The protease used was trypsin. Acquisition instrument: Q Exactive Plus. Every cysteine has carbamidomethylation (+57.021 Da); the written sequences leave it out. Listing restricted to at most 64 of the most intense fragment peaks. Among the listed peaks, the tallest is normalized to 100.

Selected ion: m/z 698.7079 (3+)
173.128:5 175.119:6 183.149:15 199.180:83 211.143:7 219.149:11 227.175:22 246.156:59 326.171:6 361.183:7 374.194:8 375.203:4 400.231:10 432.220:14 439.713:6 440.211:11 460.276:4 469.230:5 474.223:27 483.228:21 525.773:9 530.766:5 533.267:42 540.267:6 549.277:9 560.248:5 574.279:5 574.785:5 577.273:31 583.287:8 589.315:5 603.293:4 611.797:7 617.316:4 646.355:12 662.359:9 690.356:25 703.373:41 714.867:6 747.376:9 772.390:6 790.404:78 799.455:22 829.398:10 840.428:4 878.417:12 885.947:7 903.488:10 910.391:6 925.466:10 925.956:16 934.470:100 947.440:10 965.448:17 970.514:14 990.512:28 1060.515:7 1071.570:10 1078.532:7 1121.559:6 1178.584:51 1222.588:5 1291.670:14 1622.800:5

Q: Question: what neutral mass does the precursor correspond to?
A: Result 2093.102 Da; calc: (m/z − 1.00728) × 3.

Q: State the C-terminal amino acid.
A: Arginine, R.

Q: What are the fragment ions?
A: y1 +R 175.119 | y2 +A 246.156 | y3 +D 361.183 | y4 +A 432.220 | y5 +T 533.267 | y6 +L 646.355 | y7 +G 703.373 | y8 +S 790.404 | y9 +I 903.488 | y10 +S 990.512 | y11 +M 1121.559 | y12 +G 1178.584 | y13 +I 1291.670 | y14^2 +H 714.867 | y16^2 +DN 829.398 | y17^2 +L 885.947 | y18^2 +P 934.470 | b2 +II 227.175 | y8-18 772.390 | y18-18^2 925.466 | y18-17^2 925.956 | a2 199.180 | internal-IP-28 183.149 | internal-IP 211.143 | internal-PLD 326.171 | internal-PLDN 440.211 | internal-PLDNH 577.273 | internal-PLDNHI 690.356

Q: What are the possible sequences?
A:
- IIPLDNHIGMSISGLTADAR (0.99)

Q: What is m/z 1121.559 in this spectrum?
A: That's y11 at m/z 1121.559, in other words the last 11 residues (MSISGLTADAR), charge 1+.